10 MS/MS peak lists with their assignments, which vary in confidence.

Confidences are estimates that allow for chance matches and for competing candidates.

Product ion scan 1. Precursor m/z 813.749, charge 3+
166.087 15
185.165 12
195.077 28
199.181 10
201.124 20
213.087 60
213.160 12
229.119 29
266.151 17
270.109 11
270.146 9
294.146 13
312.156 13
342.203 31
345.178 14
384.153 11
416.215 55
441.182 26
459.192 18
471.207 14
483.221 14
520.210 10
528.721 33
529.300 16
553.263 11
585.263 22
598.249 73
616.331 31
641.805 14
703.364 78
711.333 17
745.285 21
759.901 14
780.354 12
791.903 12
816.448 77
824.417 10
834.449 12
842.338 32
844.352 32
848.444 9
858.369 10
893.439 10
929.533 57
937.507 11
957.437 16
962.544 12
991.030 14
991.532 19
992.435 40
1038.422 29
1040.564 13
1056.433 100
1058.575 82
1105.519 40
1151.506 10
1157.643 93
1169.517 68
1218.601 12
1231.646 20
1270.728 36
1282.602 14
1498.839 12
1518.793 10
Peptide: unknown

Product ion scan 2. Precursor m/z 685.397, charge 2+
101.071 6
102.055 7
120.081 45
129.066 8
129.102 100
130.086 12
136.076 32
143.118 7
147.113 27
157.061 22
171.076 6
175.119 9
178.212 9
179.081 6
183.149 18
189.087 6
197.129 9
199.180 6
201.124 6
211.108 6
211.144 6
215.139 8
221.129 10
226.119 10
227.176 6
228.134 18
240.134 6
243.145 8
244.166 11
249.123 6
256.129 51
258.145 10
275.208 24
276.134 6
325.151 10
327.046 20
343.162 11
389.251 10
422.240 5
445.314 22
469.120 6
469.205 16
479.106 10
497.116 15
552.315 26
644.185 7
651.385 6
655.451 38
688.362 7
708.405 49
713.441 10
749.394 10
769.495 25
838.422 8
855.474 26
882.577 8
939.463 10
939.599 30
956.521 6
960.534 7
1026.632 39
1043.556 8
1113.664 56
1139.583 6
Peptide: (ac)-NVSSGINPIGIKK as its M+1 isotope
Confidence in the match: very high
PTMs: acetylation on the N-terminus; Elemental formula: C60H105N17O19; Residues whose order the peaks leave open: P8-I9, G10-I11
Fragment ions: 129.07 = a1 | 129.10 = y1-H2O | 130.09 = y1-NH3 | 147.11 = y1 | 157.06 = b1 | 183.15 = int PI-CO | 211.14 = int PI | 228.13 = a2 | 240.13 = int SGI-H2O | 256.13 = b2 | 258.15 = int SGI | 275.21 = y2 | 325.15 = b3-H2O | 343.16 = b3 | 445.31 = y4 | 469.21 = b5-H2O | 655.45 = y6 | 769.50 = y7 | 882.58 = y8 | 939.60 = y9 | 1026.63 = y10 | 1113.66 = y11

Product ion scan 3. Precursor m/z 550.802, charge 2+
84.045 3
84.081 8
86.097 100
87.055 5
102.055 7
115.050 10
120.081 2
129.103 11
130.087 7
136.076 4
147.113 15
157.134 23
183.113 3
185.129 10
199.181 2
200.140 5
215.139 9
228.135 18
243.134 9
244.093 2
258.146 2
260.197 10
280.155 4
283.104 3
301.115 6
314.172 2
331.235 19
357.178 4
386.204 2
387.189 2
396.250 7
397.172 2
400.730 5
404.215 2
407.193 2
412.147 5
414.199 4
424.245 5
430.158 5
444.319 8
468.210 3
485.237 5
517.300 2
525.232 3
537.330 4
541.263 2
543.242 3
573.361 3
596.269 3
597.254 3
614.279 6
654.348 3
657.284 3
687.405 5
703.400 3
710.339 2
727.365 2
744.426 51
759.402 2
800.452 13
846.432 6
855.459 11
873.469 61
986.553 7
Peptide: (ac)-AIEGNEIALK as its M+1 isotope
Confidence in the match: high
PTMs: acetylation on the N-terminus; Elemental formula: C48H82N12O17; Residues whose order the peaks leave open: none
Fragment ions: 84.05 = Imm-E-H2O | 84.08 = Imm-K-NH3 | 86.10 = Imm-L/I | 87.06 = Imm-N | 102.06 = Imm-E | 129.10 = y1-H2O | 130.09 = y1-NH3 | 147.11 = y1 | 157.13 = int IA-CO | 185.13 = int IA | 215.14 = int IE-CO | 243.13 = int IE | 244.09 = int NE | 260.20 = y2 | 283.10 = int EGN-H2O | 301.12 = int EGN | 314.17 = int EIA | 331.24 = y3 | 357.18 = int NEI | 414.20 = int IEGN | 430.16 = int EGNE | 444.32 = y4 | 573.36 = y5 | 687.41 = y6 | 744.43 = y7 | 855.46 = y8-H2O | 873.47 = y8 | 986.55 = y9

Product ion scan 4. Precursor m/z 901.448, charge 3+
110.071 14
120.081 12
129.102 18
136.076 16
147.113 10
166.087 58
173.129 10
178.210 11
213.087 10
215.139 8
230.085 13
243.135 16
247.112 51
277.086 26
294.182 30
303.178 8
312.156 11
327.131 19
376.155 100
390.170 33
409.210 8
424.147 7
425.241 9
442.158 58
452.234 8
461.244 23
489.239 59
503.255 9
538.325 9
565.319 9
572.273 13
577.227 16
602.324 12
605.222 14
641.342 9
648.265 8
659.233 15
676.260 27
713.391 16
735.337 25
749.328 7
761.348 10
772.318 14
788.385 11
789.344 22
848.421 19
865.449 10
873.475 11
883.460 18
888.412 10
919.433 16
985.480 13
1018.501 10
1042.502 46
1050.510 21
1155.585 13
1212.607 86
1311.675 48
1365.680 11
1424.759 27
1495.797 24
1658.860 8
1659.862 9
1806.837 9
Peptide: VM(ox)ELIPDNDYALVGIGHLYYDFK as its M+1 isotope
Confidence in the match: very high
PTMs: oxidation on M2; Elemental formula: C126H185N27O37S; Residues whose order the peaks leave open: V1-M2, P6-D9
Fragment ions: 110.07 = Imm-H | 120.08 = Imm-F | 129.10 = y1-H2O | 136.08 = Imm-Y | 147.11 = y1 | 213.09 = int PD | 215.14 = int EL-CO | 243.14 = int EL | 247.11 = b2 | 277.09 = int M(ox)E | 294.18 = y2 | 312.16 = b3-CH4SO | 327.13 = int YY | 376.16 = b3 | 390.17 = int M(ox)EL | 409.21 = y3 | 425.24 = b4-CH4SO | 442.16 = int YYD | 461.24 = a4 | 489.24 = b4 | 503.26 = int M(ox)ELI | 538.33 = b5-CH4SO | 572.27 = y4 | 602.32 = b5 | 605.22 = int PDNDY | 676.26 = int PDNDYA | 735.34 = y5 | 848.42 = y6 | 985.48 = y7 | 1042.50 = y8 | 1050.51 = y18^2 | 1155.59 = y9 | 1212.61 = y10 | 1311.68 = y11 | 1424.76 = y12 | 1495.80 = y13 | 1658.86 = y14 | 1659.86 = y14 M+1

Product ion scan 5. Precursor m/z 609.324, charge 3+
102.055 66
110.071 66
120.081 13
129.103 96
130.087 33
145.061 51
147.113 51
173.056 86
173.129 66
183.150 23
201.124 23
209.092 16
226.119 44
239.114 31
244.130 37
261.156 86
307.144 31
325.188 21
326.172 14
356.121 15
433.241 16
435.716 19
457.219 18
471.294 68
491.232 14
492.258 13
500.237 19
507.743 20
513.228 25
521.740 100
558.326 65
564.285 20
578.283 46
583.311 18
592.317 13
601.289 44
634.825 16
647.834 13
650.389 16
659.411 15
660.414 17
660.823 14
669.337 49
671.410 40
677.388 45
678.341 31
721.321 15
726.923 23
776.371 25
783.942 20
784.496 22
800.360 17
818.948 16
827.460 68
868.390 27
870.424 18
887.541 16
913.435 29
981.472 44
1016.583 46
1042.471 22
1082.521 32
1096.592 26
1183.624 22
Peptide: (ac)-ESN(deam)VFRHEIISPINK
Confidence in the match: high
PTMs: acetylation on the N-terminus and deamidation on N3; Elemental formula: C81H128N22O26; Residues whose order the peaks leave open: E1-N3, F5-R6, P12-I13
Fragment ions: 102.06 = Imm-E | 110.07 = Imm-H | 120.08 = Imm-F | 129.10 = y1-H2O | 130.09 = y1-NH3 | 147.11 = y1 | 173.13 = int IS-CO | 201.12 = int IS | 244.13 = y2-NH3 | 261.16 = y2 | 325.19 = int PIN | 356.12 = b3-H2O | 457.22 = b7^2 | 471.29 = y4 | 513.23 = b8-NH3^2 | 521.74 = b8^2 | 558.33 = y5 | 578.28 = b9^2 | 634.83 = b10^2 | 669.34 = b11-H2O^2 | 671.41 = y6 | 677.39 = y11^2 | 678.34 = b11^2 | 726.92 = y12^2 | 776.37 = b6 | 784.50 = y7 | 818.95 = y14-H2O^2 | 913.44 = b7 | 1042.47 = b8

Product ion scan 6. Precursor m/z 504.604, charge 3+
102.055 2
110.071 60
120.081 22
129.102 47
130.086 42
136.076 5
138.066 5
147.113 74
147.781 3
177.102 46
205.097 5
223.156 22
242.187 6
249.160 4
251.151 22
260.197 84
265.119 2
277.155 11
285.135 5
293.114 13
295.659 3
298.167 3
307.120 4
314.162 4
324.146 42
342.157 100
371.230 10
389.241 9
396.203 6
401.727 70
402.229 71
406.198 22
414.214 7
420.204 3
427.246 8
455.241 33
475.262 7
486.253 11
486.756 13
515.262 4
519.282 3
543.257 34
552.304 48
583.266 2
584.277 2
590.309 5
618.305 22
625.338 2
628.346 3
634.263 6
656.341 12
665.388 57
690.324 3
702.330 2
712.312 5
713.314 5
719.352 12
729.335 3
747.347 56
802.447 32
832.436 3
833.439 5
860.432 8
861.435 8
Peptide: not identified

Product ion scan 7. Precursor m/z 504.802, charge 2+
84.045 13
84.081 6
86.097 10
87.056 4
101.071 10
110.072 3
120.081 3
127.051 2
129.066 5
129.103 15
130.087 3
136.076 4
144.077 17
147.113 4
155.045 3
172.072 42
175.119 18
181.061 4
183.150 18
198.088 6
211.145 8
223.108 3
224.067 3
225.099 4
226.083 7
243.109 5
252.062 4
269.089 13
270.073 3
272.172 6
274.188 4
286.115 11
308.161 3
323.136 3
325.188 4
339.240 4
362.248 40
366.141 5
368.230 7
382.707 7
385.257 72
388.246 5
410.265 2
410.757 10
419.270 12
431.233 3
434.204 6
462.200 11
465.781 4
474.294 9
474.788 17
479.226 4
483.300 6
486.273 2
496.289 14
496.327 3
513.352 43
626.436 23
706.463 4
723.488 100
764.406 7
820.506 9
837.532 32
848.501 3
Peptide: (ac)-QNPIKPLR as its M+1 isotope
Confidence in the match: moderate
Next best: (ac)-Q(deam)NPIKPLR, very low
Either deamidation, or the instrument picked a heavier isotope.
Fragment ions, assuming the first: 84.05 = Imm-Q-NH3 | 84.08 = Imm-K-NH3 | 86.10 = Imm-L/I | 87.06 = Imm-N | 101.07 = Imm-Q | 175.12 = y1 | 183.15 = int PI-CO | 211.15 = int PI | 325.19 = int NPI | 339.24 = int PIK | 362.25 = y6^2 | 368.23 = y3-NH3 | 385.26 = y3 | 410.76 = y7-NH3^2 | 419.27 = y7^2 | 496.33 = y4-NH3 | 513.35 = y4 | 626.44 = y5 | 706.46 = y6-NH3 | 723.49 = y6 | 820.51 = y7-NH3 | 837.53 = y7

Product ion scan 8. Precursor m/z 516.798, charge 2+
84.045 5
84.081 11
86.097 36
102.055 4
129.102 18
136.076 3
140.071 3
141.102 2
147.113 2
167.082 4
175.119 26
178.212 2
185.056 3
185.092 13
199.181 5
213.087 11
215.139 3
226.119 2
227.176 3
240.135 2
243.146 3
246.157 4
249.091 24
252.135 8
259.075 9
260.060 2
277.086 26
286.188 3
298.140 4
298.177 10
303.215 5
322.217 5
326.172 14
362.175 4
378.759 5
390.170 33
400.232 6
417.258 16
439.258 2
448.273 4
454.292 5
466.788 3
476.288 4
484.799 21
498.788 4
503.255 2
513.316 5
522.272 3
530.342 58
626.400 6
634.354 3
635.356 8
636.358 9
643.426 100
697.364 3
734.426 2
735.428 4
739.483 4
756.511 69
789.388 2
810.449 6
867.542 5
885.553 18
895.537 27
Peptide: M(ox)EIILNKR
Confidence in the match: very high
PTMs: oxidation on M1; Elemental formula: C44H81N13O13S; Residues whose order the peaks leave open: none
Fragment ions: 84.05 = Imm-E-H2O | 84.08 = Imm-K-NH3 | 86.10 = Imm-L/I | 102.06 = Imm-E | 175.12 = y1 | 199.18 = int II-CO | 213.09 = b2-CH4SO | 227.18 = int II | 243.15 = int NK | 249.09 = a2 | 259.08 = b2-H2O | 277.09 = b2 | 286.19 = y2-NH3 | 303.22 = y2 | 322.22 = y5^2 | 326.17 = b3-CH4SO | 362.18 = a3 | 378.76 = y6^2 | 390.17 = b3 | 400.23 = y3-NH3 | 417.26 = y3 | 439.26 = b4-CH4SO | 484.80 = precursor-CH4SO^2 | 503.26 = b4 | 513.32 = y4-NH3 | 530.34 = y4 | 626.40 = y5-NH3 | 643.43 = y5 | 739.48 = y6-NH3 | 756.51 = y6 | 867.54 = y7-H2O | 885.55 = y7

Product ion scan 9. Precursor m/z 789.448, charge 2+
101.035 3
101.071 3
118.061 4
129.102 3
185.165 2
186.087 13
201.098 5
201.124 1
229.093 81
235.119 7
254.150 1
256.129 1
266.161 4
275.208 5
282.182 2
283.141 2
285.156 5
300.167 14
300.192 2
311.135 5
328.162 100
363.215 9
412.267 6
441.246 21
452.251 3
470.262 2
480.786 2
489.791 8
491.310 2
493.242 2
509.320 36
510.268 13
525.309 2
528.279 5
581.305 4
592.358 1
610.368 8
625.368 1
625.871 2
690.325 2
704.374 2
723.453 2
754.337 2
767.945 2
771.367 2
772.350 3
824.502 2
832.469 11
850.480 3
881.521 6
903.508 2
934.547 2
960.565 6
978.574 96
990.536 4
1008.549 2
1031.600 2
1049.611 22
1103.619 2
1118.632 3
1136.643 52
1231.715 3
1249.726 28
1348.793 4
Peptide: (ac)-GQ(deam)VLSAPGTITPHKK as its M+1 isotope
Confidence in the match: high
PTMs: acetylation on the N-terminus and deamidation on Q2; Elemental formula: C70H117N19O22; Residues whose order the peaks leave open: G1-Q2
Fragment ions: 129.10 = y1-H2O | 201.12 = int LS | 235.12 = int PH | 256.13 = int SAP | 266.16 = int HK | 275.21 = y2 | 282.18 = int VLS-H2O | 300.19 = int VLS | 363.22 = int PHK | 412.27 = y3 | 470.26 = int PGTIT | 480.79 = y9-H2O^2 | 489.79 = y9^2 | 491.31 = y4-H2O | 509.32 = y4 | 525.31 = y10^2 | 592.36 = y5-H2O | 610.37 = y5 | 625.37 = y12^2 | 625.87 = y12^2 M+1 | 723.45 = y6 | 824.50 = y7 | 881.52 = y8 | 960.57 = y9-H2O | 978.57 = y9 | 1031.60 = y10-H2O | 1049.61 = y10 | 1118.63 = y11-H2O | 1136.64 = y11 | 1231.72 = y12-H2O | 1249.73 = y12 | 1348.79 = y13

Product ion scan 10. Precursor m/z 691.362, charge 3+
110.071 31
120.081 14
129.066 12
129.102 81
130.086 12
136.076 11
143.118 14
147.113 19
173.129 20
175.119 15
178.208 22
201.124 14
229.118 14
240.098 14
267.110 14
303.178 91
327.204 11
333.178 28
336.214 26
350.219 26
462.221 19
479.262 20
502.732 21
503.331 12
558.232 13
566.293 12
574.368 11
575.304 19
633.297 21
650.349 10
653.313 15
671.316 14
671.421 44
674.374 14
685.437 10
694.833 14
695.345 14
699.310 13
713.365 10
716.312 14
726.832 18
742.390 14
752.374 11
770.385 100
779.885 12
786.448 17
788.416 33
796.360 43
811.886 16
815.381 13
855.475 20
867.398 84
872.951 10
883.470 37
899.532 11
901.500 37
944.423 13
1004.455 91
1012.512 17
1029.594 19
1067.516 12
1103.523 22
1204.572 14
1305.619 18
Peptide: unknown

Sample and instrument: The biological material was derived from Borreliella burgdorferi.